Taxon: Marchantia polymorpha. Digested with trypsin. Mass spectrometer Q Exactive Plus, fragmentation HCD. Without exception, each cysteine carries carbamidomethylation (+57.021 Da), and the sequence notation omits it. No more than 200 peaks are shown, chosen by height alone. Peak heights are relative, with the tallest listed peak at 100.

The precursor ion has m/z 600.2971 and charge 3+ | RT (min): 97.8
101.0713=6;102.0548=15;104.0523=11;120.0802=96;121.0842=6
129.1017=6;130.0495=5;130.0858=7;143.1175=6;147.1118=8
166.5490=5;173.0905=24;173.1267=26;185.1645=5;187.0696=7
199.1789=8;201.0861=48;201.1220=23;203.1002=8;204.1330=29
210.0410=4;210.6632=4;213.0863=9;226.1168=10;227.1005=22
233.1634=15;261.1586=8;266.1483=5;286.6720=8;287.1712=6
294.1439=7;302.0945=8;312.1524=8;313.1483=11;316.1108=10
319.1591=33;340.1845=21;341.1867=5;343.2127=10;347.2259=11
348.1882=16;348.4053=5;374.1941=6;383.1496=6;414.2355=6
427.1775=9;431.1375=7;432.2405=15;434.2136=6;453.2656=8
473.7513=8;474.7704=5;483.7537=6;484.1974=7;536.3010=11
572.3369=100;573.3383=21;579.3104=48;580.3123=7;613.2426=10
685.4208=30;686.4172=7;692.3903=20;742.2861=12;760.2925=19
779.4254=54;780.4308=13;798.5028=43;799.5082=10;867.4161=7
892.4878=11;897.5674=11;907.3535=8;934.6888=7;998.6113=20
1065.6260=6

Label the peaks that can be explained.
y1 +K (147.1118), y2 +G (204.1330), y3 +D (319.1591), y4 +I (432.2405), y5 +F (579.3104), y6 +L (692.3903), y7 +S (779.4254), b7 (760.2925), b8 +F (907.3535), y1-18 (129.1017), y1-17 (130.0858), y4-18 (414.2355), b2-18 (213.0863), b3-18 (312.1524), b4-18 (427.1775), b5-18 (484.1974), b6-18 (613.2426), b7-18 (742.2861), a1 (102.0548), a2 (203.1002), int. DGE (302.0945), int. GEE (316.1108), int. FLS (348.1882), int. DGEE (431.1375), imm F (120.0802), imm F iso1 (121.0842), y5 iso1 (580.3123), y7 iso1 (780.4308)

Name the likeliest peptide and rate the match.
ETVDGEEFLSLFIDGK (0.99)

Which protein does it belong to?
AAA+ ATPase domain-containing protein (AXG93_2528s1390, A0A176WQF9), residues 698 to 713 (shared; other genes: 1).

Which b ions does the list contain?
b7 and b8.